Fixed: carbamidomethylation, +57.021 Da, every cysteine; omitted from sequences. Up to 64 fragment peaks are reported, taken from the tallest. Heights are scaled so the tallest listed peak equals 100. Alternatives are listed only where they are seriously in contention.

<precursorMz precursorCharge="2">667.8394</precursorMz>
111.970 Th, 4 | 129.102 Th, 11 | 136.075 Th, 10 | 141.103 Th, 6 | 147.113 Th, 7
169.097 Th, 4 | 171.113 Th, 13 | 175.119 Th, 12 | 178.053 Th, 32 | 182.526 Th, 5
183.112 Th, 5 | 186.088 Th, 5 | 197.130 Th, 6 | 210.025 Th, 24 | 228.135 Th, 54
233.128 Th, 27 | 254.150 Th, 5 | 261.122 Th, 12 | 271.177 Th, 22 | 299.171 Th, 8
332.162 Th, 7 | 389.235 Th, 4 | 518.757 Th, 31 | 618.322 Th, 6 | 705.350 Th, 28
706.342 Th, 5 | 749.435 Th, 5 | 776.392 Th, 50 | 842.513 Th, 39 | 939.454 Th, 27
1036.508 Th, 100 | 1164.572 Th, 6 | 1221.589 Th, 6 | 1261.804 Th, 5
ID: LGGAPYASNSLER [very high, 99%]
Modified residues: none
Elemental formula: C57H91N17O20
Calculated mass: 1333.6626 Da
Precursor error: +1.2 ppm
Intensity explained: 73%
Backbone bonds with an ion: 9 of 12
Order taken from the database: N9-E12
Ion assignments:
175.119 → y1
618.322 → y5
705.350 → y6
776.392 → y7
939.454 → y8
1036.508 → y9
518.757 → y9++
1164.572 → y11
1221.589 → y12
171.113 → b2
228.135 → b3
299.171 → b4
271.177 → a4
141.103 → internal AP-CO
169.097 → internal AP
186.088 → internal GGA
233.128 → internal PY-CO
261.122 → internal PY
332.162 → internal APY
136.075 → imm. Y

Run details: Protease used: trypsin. Fragment spectra were generated by HCD and measured on Q Exactive.